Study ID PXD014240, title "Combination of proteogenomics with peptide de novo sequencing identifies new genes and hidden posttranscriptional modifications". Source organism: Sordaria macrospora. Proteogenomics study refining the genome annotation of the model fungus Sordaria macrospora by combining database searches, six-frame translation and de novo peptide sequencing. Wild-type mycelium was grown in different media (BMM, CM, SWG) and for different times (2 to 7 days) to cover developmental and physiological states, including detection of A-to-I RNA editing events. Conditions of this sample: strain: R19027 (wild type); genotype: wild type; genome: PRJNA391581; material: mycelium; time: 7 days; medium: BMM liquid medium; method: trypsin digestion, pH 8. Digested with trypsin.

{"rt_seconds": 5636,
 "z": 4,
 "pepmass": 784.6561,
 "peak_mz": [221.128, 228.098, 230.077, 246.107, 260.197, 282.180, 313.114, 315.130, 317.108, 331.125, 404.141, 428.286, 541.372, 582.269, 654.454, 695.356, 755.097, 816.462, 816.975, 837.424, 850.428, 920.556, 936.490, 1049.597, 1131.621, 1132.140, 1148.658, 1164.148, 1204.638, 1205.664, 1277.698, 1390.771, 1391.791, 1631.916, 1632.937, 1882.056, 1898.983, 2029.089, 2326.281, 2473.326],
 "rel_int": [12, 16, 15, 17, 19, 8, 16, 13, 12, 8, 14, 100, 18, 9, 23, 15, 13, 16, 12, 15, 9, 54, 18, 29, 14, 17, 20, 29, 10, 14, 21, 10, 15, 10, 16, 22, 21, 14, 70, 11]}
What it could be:
1. SASSNDTFPTVM(ox)HIAAVLEVEHELLPALK: almost certain, 99%
PTMs: oxidation on M12
Theoretical neutral mass: 3134.5958 Da
Cleavages seen: 15 of 28
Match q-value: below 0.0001
Neutral mass: 3134.595 Da
Fragment annotation:
  228.098 b3-H2O
  230.077 int ND
  246.107 b3
  260.197 y2
  282.180 int LPA
  313.114 int NDT-H2O
  315.130 b4-H2O
  317.108 int SND
  331.125 int NDT
  404.141 int SSND
  428.286 y4
  541.372 y5
  582.269 int PTVM(ox)H
  654.454 y6
  816.462 y15²⁺
  920.556 y8
  1049.597 y9
  1131.621 y10-NH3
  1148.658 y10
  1277.698 y11
  1390.771 y12
  1631.916 y15
  1882.056 y17
  2029.089 y18
  2326.281 y21
  2473.326 y22